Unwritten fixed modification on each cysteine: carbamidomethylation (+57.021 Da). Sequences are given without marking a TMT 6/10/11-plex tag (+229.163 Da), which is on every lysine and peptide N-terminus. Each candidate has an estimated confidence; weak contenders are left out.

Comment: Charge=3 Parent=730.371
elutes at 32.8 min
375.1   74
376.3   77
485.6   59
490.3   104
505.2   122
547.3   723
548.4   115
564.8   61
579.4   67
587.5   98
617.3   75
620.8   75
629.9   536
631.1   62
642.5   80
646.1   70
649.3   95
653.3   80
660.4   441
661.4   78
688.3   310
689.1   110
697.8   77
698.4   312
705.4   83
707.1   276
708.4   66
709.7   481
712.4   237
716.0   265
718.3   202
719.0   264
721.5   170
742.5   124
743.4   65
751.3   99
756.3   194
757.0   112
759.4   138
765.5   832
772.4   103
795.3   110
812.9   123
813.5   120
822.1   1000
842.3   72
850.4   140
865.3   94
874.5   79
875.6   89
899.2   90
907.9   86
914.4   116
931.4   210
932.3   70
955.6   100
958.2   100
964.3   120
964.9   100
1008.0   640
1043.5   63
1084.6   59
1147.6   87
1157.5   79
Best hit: EVETPEENTGDVIGDLSR
Match confidence: very strong, 99%
Elemental formula: C88[13C]4H150N23[15N]O37
Bonds covered: 13 of 17
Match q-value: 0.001
Protein match: Elongation factor G (fusA, P0A6N0)
Location: 620-637
Taxon: Escherichia coli
Observed mass: 2188.091 Da
Specificity: one end was not made by the enzyme
Annotation: 375.1 (y_3), 490.3 (y_4), 547.3 (y_5), 548.4 (y_5 13C), 564.8 (y_11-H2O^2+), 620.8 (b_9-H2O^2+), 629.9 (b_9^2+), 649.3 (b_10-H2O^2+), 660.4 (y_6), 661.4 (y_6 13C), 688.3 (b_4), 716.0 (b_11^2+), 751.3 (y_14^2+), 759.4 (y_7), 765.5 (b_12^2+), 812.9 (b_13-H2O^2+), 822.1 (b_13^2+), 850.4 (b_14^2+), 874.5 (y_8), 907.9 (b_15^2+), 914.4 (b_6), 931.4 (y_9), 932.3 (y_9 13C), 955.6 (b_16-H2O^2+), 964.3 (b_16^2+), 1008.0 (b_17^2+), 1043.5 (b_7), 1157.5 (b_8)

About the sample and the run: Derived from Escherichia coli. Recorded for this sample: strain: DH5-alpha; material: cell lysate digest; medium: LB broth. Proteins were subjected to digestion with trypsin. Acquired on Orbitrap Fusion with CID. Fragment masses are of low resolution, good to about 0.5 m/z.